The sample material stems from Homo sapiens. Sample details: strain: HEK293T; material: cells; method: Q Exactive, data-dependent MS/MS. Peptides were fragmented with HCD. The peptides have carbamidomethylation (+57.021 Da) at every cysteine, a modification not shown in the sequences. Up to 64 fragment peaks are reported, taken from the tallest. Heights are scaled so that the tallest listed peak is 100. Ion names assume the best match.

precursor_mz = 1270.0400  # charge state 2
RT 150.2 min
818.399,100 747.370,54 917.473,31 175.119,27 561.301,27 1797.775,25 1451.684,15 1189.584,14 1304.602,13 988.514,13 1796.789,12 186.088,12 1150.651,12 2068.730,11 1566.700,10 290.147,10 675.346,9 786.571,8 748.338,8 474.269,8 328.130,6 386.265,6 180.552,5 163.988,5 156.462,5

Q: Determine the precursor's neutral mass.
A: 2538.065 Da, obtained as 2 × (m/z − 1.00728).

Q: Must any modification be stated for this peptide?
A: Negative.

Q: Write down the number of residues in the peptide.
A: Number of residues: 24.

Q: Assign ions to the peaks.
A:
- 175.119: y1 +R
- 290.147: y2 +D
- 474.269: y4 +AL
- 561.301: y5 +S
- 747.370: y7 +GE
- 818.399: y8 +A
- 917.473: y9 +V
- 988.514: y10 +A
- 1189.584: y12 +SN
- 1304.602: y13 +D
- 1451.684: y14 +F
- 1566.700: y15 +D
- 186.088: b2 +AN

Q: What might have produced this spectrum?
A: ANADELEDDDFDSNAVAGESALDR
P(correct): 0.99
Also possible: n/a

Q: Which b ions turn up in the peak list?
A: b2.

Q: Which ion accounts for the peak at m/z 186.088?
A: m/z 186.088 is assigned as b2, that is, the first 2 residues (AN), charge 1+.

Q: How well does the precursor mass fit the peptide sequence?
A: The calculated m/z is 1270.0388, so the error is +1.0 ppm.

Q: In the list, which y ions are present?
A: y1, y2, y4, y5, y7, y8, y9, y10, y12, y13, y14 and y15.